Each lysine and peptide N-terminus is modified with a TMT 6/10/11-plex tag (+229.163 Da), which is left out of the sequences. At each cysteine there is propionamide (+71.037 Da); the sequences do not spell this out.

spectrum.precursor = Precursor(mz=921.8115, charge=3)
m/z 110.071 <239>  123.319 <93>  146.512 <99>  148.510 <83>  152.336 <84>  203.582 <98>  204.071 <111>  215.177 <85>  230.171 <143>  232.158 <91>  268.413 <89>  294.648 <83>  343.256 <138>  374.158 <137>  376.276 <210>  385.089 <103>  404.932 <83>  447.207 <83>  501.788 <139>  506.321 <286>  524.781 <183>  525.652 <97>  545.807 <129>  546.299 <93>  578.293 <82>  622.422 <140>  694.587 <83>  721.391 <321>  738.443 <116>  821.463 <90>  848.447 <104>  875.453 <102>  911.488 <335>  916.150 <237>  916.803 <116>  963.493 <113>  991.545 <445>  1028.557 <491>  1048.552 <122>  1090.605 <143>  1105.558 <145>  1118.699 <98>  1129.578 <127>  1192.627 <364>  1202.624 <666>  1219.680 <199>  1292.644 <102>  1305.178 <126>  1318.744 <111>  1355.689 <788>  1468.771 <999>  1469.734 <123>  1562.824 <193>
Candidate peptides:
- LYPW(+31.99)GIVEVENPGHCDFVK (confidence 0.85)
PTMs: dioxidation on W4 | Monoisotopic mass: 2762.4144 Da | Precursor error: -0.6 ppm | Explained intensity: 40% | Bond coverage: 12 of 18 | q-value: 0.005 | Source protein: Septin-4 (Septin4, P28661) | Location: 364-382 | Protein's organism: Mus musculus | Precursor neutral mass: 2762.413 Da
Fragment matches:
imm(H)	110.07
intact tag	230.17
b1	343.26
y1	376.28
b2	506.32
y6²⁺	524.78
y3	622.42
y5	911.49
precursor-NH3³⁺	916.15
y15-NH3²⁺	963.49
b6	991.55
y6	1048.55
b7	1090.61
y7	1105.56
y17²⁺	1129.58
y8	1202.62
b8	1219.68
b9	1318.74

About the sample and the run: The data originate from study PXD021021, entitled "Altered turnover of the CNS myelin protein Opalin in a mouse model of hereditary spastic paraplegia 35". This one is from Mus musculus. The sample: material: brain myelin; mixed conditions: wild type and FA2H knockout at 6, 13 and 17 months. enzyme=trypsin. Mass spectrometer used: LTQ Orbitrap Velos. Fragments with a clear isotope pattern were recalculated as singly charged ions.